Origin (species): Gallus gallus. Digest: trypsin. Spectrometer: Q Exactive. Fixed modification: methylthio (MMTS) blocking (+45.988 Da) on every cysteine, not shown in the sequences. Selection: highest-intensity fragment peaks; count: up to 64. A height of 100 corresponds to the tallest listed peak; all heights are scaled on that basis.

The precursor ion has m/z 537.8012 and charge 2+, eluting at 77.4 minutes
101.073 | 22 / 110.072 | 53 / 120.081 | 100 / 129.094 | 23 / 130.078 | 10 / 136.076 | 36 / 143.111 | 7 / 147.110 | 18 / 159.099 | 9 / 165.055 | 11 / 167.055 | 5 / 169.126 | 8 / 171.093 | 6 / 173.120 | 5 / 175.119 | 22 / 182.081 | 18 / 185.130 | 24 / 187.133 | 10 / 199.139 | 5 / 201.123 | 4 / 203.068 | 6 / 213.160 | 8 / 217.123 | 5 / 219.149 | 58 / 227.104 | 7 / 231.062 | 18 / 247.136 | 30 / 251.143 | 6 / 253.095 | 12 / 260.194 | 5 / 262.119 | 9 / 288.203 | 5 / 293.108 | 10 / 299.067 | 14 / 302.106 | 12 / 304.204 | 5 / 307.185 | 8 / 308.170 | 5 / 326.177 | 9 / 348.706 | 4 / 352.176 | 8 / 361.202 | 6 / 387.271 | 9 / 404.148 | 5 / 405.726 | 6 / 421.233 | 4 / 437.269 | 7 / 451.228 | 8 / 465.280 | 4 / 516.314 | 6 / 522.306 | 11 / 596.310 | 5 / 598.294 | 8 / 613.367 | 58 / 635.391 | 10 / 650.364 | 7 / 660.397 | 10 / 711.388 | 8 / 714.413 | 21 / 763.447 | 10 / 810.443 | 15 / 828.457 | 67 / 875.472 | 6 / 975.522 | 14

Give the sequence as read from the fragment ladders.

Precursor (2+) at m/z 537.8012: neutral mass 1073.588 Da.

y-ion series, C-terminus onward, starting at 19.018 (water plus a proton):
y1 175.119: +156.101 = R
y2 288.203: +113.084 = L/I
y3 387.271: +99.068 = V
y4 516.314: +129.043 = E
y5 613.367: +97.053 = P
y6 714.413: +101.046 = T
y7 828.457: +114.044 = N
y8 975.522: +147.065 = F
Interval from the last y ion to the full peptide (MH+): 99.07 = V

The peptide assignment is VFNTPEVLR, for which the calculated mass is 1073.587 Da. The steps do not tell L from I, so the letters chosen there are not shown by the ladders.

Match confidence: 99%
Assignments:
mz,ion
120.081,immonium F
175.119,y_1
213.160,internal-VL
219.149,a_2
227.104,internal-PE
262.119,internal-FN
288.203,y_2
307.185,y_5^2+
348.706,y_6-H2O^2+
387.271,y_3
405.726,y_7-H2O^2+
516.314,y_4
613.367,y_5
714.413,y_6
810.443,y_7-H2O
828.457,y_7
975.522,y_8